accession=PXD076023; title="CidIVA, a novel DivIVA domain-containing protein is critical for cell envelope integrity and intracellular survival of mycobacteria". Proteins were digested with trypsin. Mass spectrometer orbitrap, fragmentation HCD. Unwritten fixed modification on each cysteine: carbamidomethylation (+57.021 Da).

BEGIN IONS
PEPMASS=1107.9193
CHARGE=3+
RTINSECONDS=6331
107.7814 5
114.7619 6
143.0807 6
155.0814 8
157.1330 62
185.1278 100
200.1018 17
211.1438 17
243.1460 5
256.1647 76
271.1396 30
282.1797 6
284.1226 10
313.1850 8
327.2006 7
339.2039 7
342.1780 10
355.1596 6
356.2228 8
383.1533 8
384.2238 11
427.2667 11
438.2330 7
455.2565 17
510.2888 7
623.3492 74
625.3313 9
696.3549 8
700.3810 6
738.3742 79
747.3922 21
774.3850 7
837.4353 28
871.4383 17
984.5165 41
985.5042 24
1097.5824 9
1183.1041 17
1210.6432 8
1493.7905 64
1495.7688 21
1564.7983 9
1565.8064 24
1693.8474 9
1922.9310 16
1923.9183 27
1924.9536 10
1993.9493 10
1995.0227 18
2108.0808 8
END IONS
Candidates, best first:
* ALAAGASTAMLGSLLAGTAEAPGELIFVN(+0.98)GKQYK - 90%
Elemental formula: C148H241N37O47S
Mass error: +1.0 ppm
Explained intensity: 72%
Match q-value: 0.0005
Stretches of unproven order: A1-L2, S7-A19, P22-L25, G30-K31, Q32-K34
What each peak is:
- 438.23: y3
- 623.35: y5
- 738.37: y6
- 837.44: y7
- 984.52: y8
- 1097.58: y9
- 1493.79: y13
- 747.39: y13++
- 1564.80: y14
- 1693.85: y15
- 185.13: b2
- 256.16: b3
- 327.20: b4
- 384.22: b5
- 455.26: b6
- 625.33: b8-H2O
- 696.35: b9-H2O
- 157.13: a2
- 427.27: a6
- 143.08: int AA
- 155.08: int PG
- 200.10: int AAG
- 271.14: int AAGA
- 284.12: int PGE
- 313.19: int LAAG
- 355.16: int EAPG
- 510.29: int PGELI